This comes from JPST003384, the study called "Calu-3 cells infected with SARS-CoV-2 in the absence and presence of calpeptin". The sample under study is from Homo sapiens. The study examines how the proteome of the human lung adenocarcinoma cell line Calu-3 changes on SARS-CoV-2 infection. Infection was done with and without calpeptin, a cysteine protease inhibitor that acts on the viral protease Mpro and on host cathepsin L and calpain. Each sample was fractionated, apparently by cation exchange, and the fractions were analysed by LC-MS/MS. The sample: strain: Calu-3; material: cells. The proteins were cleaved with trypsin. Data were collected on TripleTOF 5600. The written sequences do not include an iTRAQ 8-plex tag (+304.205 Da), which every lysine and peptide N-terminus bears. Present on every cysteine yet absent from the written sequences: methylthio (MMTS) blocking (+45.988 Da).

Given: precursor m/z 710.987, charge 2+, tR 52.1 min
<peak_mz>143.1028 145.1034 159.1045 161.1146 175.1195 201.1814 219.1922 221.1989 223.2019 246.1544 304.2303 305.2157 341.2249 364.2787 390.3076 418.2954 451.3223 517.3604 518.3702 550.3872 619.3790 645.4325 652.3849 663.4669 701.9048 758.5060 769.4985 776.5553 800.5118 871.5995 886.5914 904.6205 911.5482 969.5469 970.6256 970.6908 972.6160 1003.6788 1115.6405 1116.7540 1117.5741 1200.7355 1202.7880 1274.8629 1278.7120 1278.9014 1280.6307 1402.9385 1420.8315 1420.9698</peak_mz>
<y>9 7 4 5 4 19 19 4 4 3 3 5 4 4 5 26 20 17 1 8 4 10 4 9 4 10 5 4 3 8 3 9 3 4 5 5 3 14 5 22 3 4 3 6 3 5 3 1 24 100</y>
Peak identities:
451.3223: y1
550.3872: y2
663.4669: y3
776.5553: y4
904.6205: y5
1003.6788: y6
418.2954: b1
517.3604: b2
645.4325: b3
758.5060: b4
871.5995: b5
390.3076: a1
1420.9698: parent
305.2157: tag ion
Best candidate: LVQLLVK
Match probability: 0.99
Alternatives: none
Modifications: only the fixed ones
Formula: C53[13C]14H121N15[15N]2O15
Theoretical neutral mass: 1419.9638 Da
Cleavages seen: 6 of 6
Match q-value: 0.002
Protein match: Junction plakoglobin (JUP, P14923)
Protein positions: 527-533
Taxon: Homo sapiens